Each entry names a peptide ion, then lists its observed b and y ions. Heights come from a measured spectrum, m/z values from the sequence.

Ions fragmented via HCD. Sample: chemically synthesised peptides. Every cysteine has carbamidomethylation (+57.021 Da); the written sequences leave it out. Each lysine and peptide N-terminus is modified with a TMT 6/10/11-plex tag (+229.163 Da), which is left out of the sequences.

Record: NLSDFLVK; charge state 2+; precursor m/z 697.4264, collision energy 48
344.213	100	b1
376.276	51	y1
457.297	19	b2
475.344	20	y2
544.329	10	b3
588.428	6	y3
659.356	64	b4
735.497	6	y4
806.425	16	b5
850.524	1	y5
919.509	6	b6
937.556	2	y6
1018.577	1	b7

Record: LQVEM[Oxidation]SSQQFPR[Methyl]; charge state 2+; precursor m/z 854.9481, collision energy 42
189.135	29	y1
286.187	27	y2
343.254	80	b1
433.256	9	y3
471.313	100	b2
561.314	6	y4
570.381	45	b3
689.373	7	y5
699.424	44	b4
776.405	22	y6
863.437	9	y7

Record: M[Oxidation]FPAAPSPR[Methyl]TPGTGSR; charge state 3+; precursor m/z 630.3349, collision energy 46
175.119	61	y1
262.151	5	y2
287.651	8	y6 2+
319.172	13	y3
338.175	9	y7 2+
377.206	29	b1
420.220	7	y4
471.759	29	y9 2+
477.242	17	y5
515.275	3	y10 2+
524.274	36	b2
563.802	16	y11 2+
574.294	100	y6
599.320	9	y12 2+
634.839	5	y13 2+
675.342	36	y7
683.365	20	y14 2+
692.364	13	b4
735.392	4	b12 2+
756.900	9	y15 2+
763.401	10	b5
814.427	4	b14 2+

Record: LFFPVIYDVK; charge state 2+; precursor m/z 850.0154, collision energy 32
343.254	61	b1
376.276	32	y1
475.344	91	y2
490.323	81	b2
531.823	4	y7 2+
590.371	19	y3
605.358	3	y8 2+
637.391	100	b3
734.444	5	b4
753.434	31	y4
833.512	23	b5
866.518	20	y5
946.596	19	b6
965.587	7	y6
1062.640	97	y7
1109.660	6	b7
1209.708	27	y8
1224.687	32	b8
1323.755	6	b9
1356.776	25	y9

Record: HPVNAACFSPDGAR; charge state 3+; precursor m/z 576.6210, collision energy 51
175.119	23	y1
184.118	4	b1 2+
232.645	3	b2 2+
246.156	2	y2
258.132	1	y5 2+
282.179	7	b3 2+
303.178	38	y3
339.200	14	b4 2+
367.229	100	b1
374.719	5	b5 2+
418.204	4	y4
464.282	5	b2
515.257	7	y5
563.350	6	b3
602.289	6	y6
677.393	7	b4
748.430	2	b5
749.358	3	y7
909.388	1	y8

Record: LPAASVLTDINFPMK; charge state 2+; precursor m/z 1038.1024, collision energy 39
343.254	89	b1
376.276	51	y1
440.307	5	b2
507.316	4	y2
511.344	14	b3
582.381	15	b4
604.369	100	y3
669.413	21	b5
751.437	30	y4
768.482	17	b6
865.480	22	y5
881.566	11	b7
978.564	16	y6
1093.591	8	y7
1097.640	17	b9
1194.639	5	y8
1210.724	3	b10
1307.723	6	y9
1324.767	4	b11
1471.836	3	b12
1732.951	3	y14

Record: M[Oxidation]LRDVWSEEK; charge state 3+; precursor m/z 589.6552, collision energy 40
253.163	4	y2 2+
323.699	2	b3 2+
376.276	60	y1
377.206	4	b1
381.212	9	b4 2+
454.240	1	y5 2+
490.290	6	b2
505.318	60	y2
631.824	2	b8 2+
634.361	44	y3
639.338	19	y8 2+
695.880	27	y9 2+
721.393	100	y4
761.418	2	b4
860.486	1	b5
907.472	35	y5
1006.541	19	y6
1046.565	1	b6
1121.568	11	y7

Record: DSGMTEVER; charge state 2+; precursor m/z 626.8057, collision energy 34
175.119	100	y1
304.162	7	y2
345.197	45	b1
403.230	42	y3
432.229	9	b2
489.251	5	b3
532.273	3	y4
620.291	24	b4
633.320	6	y5
721.339	19	b5
764.361	3	y6
821.382	8	y7
850.381	67	b6
908.414	45	y8
949.450	24	b7
1078.492	34	b8